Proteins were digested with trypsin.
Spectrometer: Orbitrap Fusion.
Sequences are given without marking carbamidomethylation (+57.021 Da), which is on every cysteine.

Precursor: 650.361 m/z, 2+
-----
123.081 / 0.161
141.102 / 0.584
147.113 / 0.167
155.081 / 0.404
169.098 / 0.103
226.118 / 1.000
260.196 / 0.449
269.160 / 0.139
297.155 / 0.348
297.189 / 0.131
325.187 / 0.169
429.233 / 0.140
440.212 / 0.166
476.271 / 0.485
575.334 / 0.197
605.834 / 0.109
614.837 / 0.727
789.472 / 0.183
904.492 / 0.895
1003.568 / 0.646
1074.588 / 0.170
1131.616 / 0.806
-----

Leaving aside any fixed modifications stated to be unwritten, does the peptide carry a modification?
Nope.

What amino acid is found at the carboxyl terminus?
K = lysine.

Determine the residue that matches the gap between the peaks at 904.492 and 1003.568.
Measured gap 99.076 versus residue mass 99.068: a match to valine (V).

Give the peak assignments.
147.113 = y1; 260.196 = y2; 476.271 = y4; 575.334 = y5; 789.472 = y7; 904.492 = y8; 1003.568 = y9; 1074.588 = y10; 1131.616 = y11; 614.837 = y12^2; 169.098 = b2; 226.118 = b3; 297.155 = b4; 605.834 = y12-H2O^2; 141.102 = a2; 269.160 = a4; 155.081 = int(PG); 325.187 = int(PGAV); 429.233 = int(VDTL); 440.212 = int(PGAVD)

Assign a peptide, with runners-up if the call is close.
1. APGAVDTLVSELK, 99%

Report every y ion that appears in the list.
y1, y2, y4, y5, y7, y8, y9, y10, y11 and y12.